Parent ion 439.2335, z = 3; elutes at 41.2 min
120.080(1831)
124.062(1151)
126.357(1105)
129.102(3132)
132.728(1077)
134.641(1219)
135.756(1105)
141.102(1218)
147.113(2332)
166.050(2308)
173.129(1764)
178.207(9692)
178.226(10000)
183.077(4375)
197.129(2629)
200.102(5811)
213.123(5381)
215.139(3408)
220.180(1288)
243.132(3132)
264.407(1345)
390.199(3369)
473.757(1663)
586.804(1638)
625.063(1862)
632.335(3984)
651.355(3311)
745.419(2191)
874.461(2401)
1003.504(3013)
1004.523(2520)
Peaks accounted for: 147.11 [y1 +K], 390.20 [y3 +NE], 632.34 [y4 +K(+114.04)], 745.42 [y5 +L], 874.46 [y6 +E], 1003.50 [y7 +E], 200.10 [b2 +AQ], 129.10 [y1-H2O], 183.08 [b2-NH3]
Hits:
1. AQIEELK(+114.04)NEK (prob. 99%)
Molecular formula: C55H94N16O21
Calculated monoisotopic mass: 1314.6779 Da
Mass error: +0.6 ppm
Share of listed intensity explained: 34%
Backbone bonds with an ion: 7 of 9
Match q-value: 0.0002
Species: Homo sapiens
Precursor neutral mass: 1314.679 Da
Order taken from the database: A1-Q2, N8-E9

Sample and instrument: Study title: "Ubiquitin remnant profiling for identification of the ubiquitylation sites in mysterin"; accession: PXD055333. Species sampled: Homo sapiens. Conditions of this sample: strain: HEK293T; material: cells; genotype: mysterin RING finger mutant (H4014N) overexpression; extract: K-ε-GG ubiquitin remnant peptide enrichment. For digestion, trypsin was used. Acquired on Orbitrap Fusion Lumos with HCD.